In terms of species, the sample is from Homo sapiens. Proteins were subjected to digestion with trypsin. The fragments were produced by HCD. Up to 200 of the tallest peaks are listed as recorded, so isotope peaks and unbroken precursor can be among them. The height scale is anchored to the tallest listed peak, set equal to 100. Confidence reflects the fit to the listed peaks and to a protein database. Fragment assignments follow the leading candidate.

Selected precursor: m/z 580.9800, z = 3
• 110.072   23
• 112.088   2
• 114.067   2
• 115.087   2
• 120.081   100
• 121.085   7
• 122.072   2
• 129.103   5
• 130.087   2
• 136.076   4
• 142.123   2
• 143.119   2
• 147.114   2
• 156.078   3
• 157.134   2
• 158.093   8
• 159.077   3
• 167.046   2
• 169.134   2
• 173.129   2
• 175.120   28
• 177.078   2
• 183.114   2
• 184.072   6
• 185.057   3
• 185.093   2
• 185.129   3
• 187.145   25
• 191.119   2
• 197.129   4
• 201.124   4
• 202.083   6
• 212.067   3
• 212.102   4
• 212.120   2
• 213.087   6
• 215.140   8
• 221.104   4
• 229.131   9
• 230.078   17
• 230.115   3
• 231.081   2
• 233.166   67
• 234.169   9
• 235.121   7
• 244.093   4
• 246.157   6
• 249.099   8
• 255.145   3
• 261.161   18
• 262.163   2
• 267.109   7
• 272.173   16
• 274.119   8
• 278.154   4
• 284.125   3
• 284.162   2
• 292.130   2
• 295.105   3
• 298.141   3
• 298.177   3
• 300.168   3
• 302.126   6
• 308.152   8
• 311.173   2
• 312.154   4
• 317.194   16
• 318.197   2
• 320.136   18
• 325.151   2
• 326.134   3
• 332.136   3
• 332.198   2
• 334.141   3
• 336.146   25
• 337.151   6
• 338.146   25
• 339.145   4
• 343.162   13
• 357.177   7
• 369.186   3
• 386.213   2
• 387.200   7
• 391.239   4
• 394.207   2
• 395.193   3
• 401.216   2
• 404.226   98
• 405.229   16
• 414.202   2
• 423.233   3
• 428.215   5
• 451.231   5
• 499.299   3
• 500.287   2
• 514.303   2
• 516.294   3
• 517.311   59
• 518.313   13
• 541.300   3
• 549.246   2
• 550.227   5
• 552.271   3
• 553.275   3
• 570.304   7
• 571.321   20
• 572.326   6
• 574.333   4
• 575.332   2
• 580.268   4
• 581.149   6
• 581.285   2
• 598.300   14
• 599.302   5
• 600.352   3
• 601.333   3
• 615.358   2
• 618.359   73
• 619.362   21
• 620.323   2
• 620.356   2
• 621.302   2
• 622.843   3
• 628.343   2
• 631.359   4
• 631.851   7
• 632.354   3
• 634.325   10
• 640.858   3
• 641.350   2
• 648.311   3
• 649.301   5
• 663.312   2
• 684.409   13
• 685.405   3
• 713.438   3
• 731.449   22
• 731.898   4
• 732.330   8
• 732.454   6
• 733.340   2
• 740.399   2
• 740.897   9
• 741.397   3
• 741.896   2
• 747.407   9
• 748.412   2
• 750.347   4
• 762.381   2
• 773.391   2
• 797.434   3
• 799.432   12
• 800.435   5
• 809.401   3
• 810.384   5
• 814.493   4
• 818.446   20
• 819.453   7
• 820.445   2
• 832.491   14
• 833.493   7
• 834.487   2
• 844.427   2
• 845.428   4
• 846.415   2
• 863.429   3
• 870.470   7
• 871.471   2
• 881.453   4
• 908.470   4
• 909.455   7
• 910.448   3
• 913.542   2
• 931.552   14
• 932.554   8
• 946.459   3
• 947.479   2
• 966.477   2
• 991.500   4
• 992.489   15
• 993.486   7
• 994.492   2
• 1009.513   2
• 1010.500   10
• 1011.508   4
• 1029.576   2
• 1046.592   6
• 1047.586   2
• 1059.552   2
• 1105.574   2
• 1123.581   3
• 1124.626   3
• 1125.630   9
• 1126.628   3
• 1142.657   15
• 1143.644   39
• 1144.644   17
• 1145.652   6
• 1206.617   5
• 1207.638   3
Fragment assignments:
immonium H: 110.072
immonium R-NH3: 112.088
immonium F: 120.081
immonium F 13C: 121.085
LA-CO internal: 157.134
y1-NH3: 158.093
SA internal: 159.077
VT-CO internal: 173.129
y1: 175.120
VT-H2O internal: 183.114
PN[Deamidated]-CO internal: 185.093
LA internal: 185.129
TL-CO internal: 187.145
TL-H2O internal: 197.129
VT internal: 201.124
SAA-H2O internal: 212.102
PN[Deamidated] internal: 213.087
TL internal: 215.140
y2-NH3: 229.131
SAA internal: 230.115
a2: 233.166
a2 13C: 234.169
HP internal: 235.121
y2: 246.157
EH-H2O internal: 249.099
b2: 261.161
b2 13C: 262.163
EH internal: 267.109
y3-NH3: 300.168
PN[Deamidated]V internal: 312.154
y3: 317.194
y3 13C: 318.197
AEH-H2O internal: 320.136
b3: 332.198
AEH internal: 338.146
y4-H2O: 386.213
y4-NH3: 387.200
y4: 404.226
y4 13C: 405.229
LAEH internal: 451.231
y5-H2O: 499.299
y5-NH3: 500.287
y5: 517.311
y5 13C: 518.313
a5: 570.304
b5: 598.300
b5 13C: 599.302
y6-H2O: 600.352
y6-NH3: 601.333
y6: 618.359
y6 13C: 619.362
y12-H2O++: 631.851
y12-H2O++ 13C: 632.354
y12++: 640.858
y7-H2O: 713.438
y7: 731.449
y7 13C: 732.454
y14++: 740.897
y14++ 13C: 741.397
y14++ 13C2: 741.896
y15++: 797.434
b7: 810.384
y8: 832.491
y8 13C: 833.493
a8: 881.453
b8: 909.455
y9-H2O: 913.542
y9: 931.552
y9 13C: 932.554
b9-H2O: 992.489
b9-H2O 13C: 993.486
b9-H2O 13C2: 994.492
b9: 1010.500
b9 13C: 1011.508
y10: 1046.592
y10 13C: 1047.586
b10-H2O: 1105.574
b10: 1123.581
y11-H2O: 1125.630
y11-H2O 13C: 1126.628
y11: 1143.644
y11 13C: 1144.644
y11 13C2: 1145.652
b11-H2O: 1206.617
Peptide: FLAEHPN[Deamidated]VTLTISAAR [near certain]
Modifications: deamidation on N7 | Mass error: -1.4 ppm | Observed mass: 1739.918 Da